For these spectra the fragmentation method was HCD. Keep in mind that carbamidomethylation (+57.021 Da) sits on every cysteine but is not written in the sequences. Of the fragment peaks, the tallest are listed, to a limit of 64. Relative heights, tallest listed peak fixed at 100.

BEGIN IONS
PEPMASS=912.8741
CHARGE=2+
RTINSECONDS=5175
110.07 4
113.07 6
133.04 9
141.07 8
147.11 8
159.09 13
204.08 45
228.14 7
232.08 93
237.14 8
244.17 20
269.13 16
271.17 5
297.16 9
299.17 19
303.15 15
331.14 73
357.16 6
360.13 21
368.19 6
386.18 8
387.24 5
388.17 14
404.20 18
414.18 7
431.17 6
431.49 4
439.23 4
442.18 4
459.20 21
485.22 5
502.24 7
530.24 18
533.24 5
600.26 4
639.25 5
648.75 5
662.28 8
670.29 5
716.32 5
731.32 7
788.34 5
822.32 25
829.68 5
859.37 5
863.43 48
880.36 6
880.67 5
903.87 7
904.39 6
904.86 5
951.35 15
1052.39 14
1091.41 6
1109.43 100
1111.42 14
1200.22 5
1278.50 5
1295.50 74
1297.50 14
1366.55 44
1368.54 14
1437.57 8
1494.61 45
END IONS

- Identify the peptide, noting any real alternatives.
  CAVGAAWGTECEECPK 0.99

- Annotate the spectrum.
  1109.43 y9
232.08 b2
1295.50 y10
331.14 b3
1494.61 y13
204.08 a2
1366.55 y11
459.20 b5
244.17 y2
299.17 internal AVGA
404.20 y3
530.24 b6
303.15 a3
388.17 b4
159.09 imm(W)
133.04 a1
386.18 y3-H2O
1437.57 y12
147.11 y1
662.28 y5
502.24 a6
228.14 internal AVG
903.87 precursor-H2O(2+)
1091.41 y9-H2O
533.24 y4
716.32 b7
639.25 y10-H2O(2+)